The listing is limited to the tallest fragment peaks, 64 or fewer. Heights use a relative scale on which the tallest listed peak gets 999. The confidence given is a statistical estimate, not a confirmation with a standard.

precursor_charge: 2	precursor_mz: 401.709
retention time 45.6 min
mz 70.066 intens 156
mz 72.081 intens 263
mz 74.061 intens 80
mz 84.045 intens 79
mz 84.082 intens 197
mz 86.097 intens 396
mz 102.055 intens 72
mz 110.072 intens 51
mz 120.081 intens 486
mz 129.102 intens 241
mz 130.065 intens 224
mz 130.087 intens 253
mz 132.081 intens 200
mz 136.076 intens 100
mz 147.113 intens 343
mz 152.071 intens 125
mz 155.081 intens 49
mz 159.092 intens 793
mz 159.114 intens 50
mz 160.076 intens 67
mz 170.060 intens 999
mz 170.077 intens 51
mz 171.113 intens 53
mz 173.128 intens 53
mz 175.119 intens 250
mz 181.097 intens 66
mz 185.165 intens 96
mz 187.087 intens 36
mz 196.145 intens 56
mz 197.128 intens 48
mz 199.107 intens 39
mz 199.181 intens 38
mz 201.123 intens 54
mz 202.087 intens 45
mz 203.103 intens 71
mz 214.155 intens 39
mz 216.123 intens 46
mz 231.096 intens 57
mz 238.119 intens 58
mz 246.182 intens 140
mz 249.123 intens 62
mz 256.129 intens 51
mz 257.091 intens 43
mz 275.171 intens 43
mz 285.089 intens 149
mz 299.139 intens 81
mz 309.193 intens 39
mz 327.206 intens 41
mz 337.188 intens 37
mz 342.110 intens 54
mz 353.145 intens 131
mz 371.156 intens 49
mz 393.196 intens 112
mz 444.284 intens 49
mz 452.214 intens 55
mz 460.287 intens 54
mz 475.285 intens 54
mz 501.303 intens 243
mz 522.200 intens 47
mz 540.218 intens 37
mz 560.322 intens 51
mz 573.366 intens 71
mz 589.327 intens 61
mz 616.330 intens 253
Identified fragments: 147.11 y1 +K; 246.18 y2 +V; 444.28 y4 +PT; 501.30 y5 +G; 616.33 y6 +D; 129.10 y1-H2O; 130.09 y1-NH3; 393.20 parent-NH3++; 238.12 int GPT-H2O; 256.13 int GPT; 371.16 int DGPT; 70.07 imm. P; 72.08 imm. V; 74.06 imm. T; 84.08 imm. K-NH3; 159.09 imm. W
Interpretation: WDGPTVK, 0.99
PTMs: none | Chemical formula: C37H55N9O11 | Theoretical neutral mass: 801.4021 Da | Bonds covered: 5 of 6 | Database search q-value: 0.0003 | Source protein: Signal peptidase complex subunit 2 (spcs-2, Q9XWW1) | Location: 12-18 | Protein's organism: Caenorhabditis elegans

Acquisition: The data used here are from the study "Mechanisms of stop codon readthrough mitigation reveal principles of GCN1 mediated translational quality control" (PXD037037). Species in the dataset: Caenorhabditis elegans and Homo sapiens. Cleavage enzyme: trypsin. Run on Q Exactive HF, fragmented with HCD.